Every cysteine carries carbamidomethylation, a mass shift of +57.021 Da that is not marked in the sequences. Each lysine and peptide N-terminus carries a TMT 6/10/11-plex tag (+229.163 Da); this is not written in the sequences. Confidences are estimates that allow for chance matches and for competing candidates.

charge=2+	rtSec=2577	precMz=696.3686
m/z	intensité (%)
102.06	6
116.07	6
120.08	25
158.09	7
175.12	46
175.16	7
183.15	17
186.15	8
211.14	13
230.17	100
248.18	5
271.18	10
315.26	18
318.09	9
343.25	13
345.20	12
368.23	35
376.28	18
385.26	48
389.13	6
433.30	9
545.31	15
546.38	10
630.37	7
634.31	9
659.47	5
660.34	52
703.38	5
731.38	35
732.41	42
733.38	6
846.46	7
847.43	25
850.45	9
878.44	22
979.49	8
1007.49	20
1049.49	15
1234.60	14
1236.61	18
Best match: ISDDAFEPLR
Assignment confidence: firm, 99%
Close rivals: n/a
Modified residues: only the fixed ones
Chemical formula: C59[13C]4H99N14[15N]O20
Calculated mass: 1390.7295 Da
From protein: Elongin-B (elob, F1QF30)
Protein's organism: Danio rerio
Neutral mass: 1390.723 Da
Residues the ladder does not order: S2-D3, P8-L9
Identified fragments: 230.17: cleaved tag | 660.34: b4 | 385.26: y3 | 175.12: y1 | 732.41: y6 | 731.38: b5 | 368.23: y3-17 | 120.08: imm(F) | 847.43: y7 | 878.44: b6 | 1007.49: b7 | 315.26: a1 | 183.15: internal PL-28 | 545.31: b3 | 1049.49: y9 | 343.25: b1 | 211.14: internal PL | 271.18: y2-17 | 318.09: internal SDD | 850.45: a6 | 979.49: a7 | 158.09: y1-17 | 102.06: imm(E) | 389.13: internal SDDA | 703.38: a5

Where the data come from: Source organism: Danio rerio. Tissue homogenized in urea/thiourea/CHAPS/TEAB; TCEP reduction, iodoacetamide alkylation, overnight trypsin digestion; TMT-6plex labelling and pooling; nanoLC gradient 5–95% acetonitrile, data-dependent acquisition on Q Exactive. Conditions of this sample: material: testis; time: 21 days exposure. enzyme=trypsin. For these measurements the instrument was Q Exactive.